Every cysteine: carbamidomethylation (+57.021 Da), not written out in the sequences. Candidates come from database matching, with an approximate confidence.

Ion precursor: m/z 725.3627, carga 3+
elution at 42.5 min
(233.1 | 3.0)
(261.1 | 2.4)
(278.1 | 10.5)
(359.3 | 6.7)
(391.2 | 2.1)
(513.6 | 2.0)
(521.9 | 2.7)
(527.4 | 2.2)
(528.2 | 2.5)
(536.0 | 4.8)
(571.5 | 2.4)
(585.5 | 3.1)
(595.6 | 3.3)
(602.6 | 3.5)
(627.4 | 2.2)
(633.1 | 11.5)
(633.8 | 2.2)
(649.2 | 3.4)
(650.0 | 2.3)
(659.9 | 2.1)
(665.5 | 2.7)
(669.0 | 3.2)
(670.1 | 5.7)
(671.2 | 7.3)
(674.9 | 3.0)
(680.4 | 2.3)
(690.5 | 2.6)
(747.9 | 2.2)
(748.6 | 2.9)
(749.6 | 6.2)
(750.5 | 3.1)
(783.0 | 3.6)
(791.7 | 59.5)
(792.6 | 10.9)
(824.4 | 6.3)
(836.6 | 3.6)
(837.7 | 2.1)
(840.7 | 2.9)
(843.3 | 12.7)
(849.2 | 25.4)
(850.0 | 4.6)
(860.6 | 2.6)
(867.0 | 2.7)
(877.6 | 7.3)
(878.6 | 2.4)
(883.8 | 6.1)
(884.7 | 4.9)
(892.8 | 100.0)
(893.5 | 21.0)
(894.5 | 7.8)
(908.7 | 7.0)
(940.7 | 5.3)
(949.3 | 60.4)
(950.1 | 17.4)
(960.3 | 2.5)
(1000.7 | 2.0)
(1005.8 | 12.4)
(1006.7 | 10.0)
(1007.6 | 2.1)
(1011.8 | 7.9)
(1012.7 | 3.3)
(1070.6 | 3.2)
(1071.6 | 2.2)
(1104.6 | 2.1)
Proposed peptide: YNISDSRPHVQQFQN[Deamidated]AIR - probable or YNISDSRPHVQQFQ[Deamidated]NAIR - unlikely
Same sequence; the site is what is uncertain.
Modified residues: deamidation on N15; Theoretical neutral mass: 2173.0665 Da; Precursor mass error: -0.1 ppm; Matched intensity: 65%; Backbone bonds with an ion: 12 of 17; Neutral mass: 2173.066 Da
Assignments for the first candidate: y15^2 (892.8); y16^2 (949.3); y13^2 (791.7); y14^2 (849.2); y8 (1005.8); y16^3 (633.1); b2 (278.1); y8 isotope (1006.7); y7 (877.6); b15^2 (908.7); y3 (359.3); y6 (749.6); y11^2 (670.1); b9^2 (536.0); b7 (836.6); y5 (602.6); b9 (1070.6); y6 isotope (750.5); y7 isotope (878.6); b6 (680.4); b9 isotope (1071.6); y9 (1104.6); b3 (391.2); b7 isotope (837.7)

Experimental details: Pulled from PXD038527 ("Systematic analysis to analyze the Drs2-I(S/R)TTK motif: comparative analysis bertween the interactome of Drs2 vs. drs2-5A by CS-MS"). The sample derives from Saccharomyces cerevisiae. Experimental condition: material: cells; treatment: DSSO crosslinking 2.5 mM; extract: GFP-Trap pull-down. The protease used was trypsin. Fragment spectra were generated by CID and measured on LTQ Orbitrap Velos. Fragments were measured at unit resolution, so match them within 0.5 m/z.